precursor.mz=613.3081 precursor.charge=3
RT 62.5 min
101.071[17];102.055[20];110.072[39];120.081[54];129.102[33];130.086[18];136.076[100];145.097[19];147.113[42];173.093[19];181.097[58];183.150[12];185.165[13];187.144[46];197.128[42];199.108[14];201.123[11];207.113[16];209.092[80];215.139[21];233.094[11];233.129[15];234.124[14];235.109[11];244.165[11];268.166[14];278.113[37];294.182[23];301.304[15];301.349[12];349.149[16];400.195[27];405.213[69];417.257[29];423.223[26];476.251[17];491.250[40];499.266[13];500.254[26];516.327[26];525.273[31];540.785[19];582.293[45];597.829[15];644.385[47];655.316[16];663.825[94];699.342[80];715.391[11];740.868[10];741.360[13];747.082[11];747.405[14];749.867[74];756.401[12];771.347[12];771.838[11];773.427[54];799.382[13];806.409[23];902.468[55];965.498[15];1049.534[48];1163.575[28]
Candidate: EPLTAYNFEEQVNRK - 0.99
Modified residues: none
Formula: C81H124N22O27
Precursor error: +1.0 ppm
Explained intensity: 70%
Backbone bonds with an ion: 12 of 14
Order not fixed by the main ion series: E1-P2, N13-R14
Ion assignments:
y1+ 147.113
y3+ 417.257
y4+ 516.327
y5+ 644.385
y6+ 773.427
y7+ 902.468
y8+ 1049.534
y8++ 525.273
y9+ 1163.575
y9++ 582.293
y10++ 663.825
y11++ 699.342
y12++ 749.867
y13++ 806.409
y1-H2O+ 129.102
y1-NH3+ 130.086
y6-NH3+ 756.401
y10-NH3++ 655.316
y12-H2O++ 740.868
y12-NH3++ 741.360
b2-H2O+ 209.092
b4-H2O+ 423.223
a1+ 102.055
a2+ 199.108
internal-TA-CO 145.097
internal-TA 173.093
internal-LT-CO 187.144
internal-LT-H2O 197.128
internal-AY-CO 207.113
internal-LT 215.139
internal-AY 235.109
internal-YN 278.113
internal-AYN 349.149
immonium Q 101.071
immonium F 120.081
immonium Y 136.076

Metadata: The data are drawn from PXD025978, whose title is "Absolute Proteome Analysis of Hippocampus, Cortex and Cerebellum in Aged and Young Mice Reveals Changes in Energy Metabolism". The analysed material came from Mus musculus. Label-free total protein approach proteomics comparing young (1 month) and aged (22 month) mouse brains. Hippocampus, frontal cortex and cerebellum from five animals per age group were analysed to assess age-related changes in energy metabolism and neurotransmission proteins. Experimental condition: strain: C57BL/10J; extract: SDS lysate, MED FASP LysC and trypsin digest. The digest was prepared with trypsin. Fragment spectra were generated by HCD and measured on Q Exactive HF.